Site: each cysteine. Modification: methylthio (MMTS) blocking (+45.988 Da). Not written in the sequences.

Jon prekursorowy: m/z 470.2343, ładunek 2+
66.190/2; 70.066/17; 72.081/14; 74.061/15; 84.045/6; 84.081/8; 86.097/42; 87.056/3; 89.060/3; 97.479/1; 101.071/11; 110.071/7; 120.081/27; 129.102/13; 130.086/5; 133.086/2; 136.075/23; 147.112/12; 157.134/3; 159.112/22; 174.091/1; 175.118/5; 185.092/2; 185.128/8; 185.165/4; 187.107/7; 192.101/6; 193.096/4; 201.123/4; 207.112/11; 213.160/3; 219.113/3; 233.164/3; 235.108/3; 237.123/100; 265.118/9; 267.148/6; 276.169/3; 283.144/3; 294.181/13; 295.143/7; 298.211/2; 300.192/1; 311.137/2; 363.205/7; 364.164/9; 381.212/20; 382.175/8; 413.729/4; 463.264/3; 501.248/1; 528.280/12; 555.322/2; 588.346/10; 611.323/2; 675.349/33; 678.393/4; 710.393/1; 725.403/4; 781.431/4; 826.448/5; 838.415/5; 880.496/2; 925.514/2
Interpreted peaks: a1 (74.06), imm K-NH3 (84.08), imm F (120.08), y1-H2O (129.10), y1-NH3 (130.09), imm Y (136.08), y1 (147.11), internal-FS-CO (207.11), internal-FS (235.11), a2 (237.12), b2 (265.12), internal-FF-CO (267.15), y2-H2O (276.17), internal-YF-CO (283.14), y2 (294.18), internal-FF (295.14), internal-YF (311.14), y3-H2O (363.21), internal-FFS-H2O (364.16), y3 (381.21), internal-FFS (382.18), y4 (528.28), y5 (675.35), y6 (838.42)
Leading candidate: TYFFSFK
Confidence: 99%
Mods: none
Calculated mass: 938.4538 Da
Mass error: +0.3 ppm
Matched intensity: 60%
Protein match: Eukaryotic translation initiation factor 3 subunit C (NIP1, P32497)
Taxon: Saccharomyces cerevisiae
Precursor neutral mass: 938.454 Da
Order not shown by the fragments: none
Looks chimeric with: SVIAIVTHGVLSGR, 3+, precursor 470.28. Ions: y1 (175.12), b2 (187.11), b3 (300.19), y6 (588.35), y7 (725.40), y8 (826.45), y9 (925.51)

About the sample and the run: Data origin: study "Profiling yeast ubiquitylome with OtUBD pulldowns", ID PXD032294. The sample was taken from Saccharomyces cerevisiae. Peptides were produced with trypsin as the protease. These spectra were measured on Q Exactive.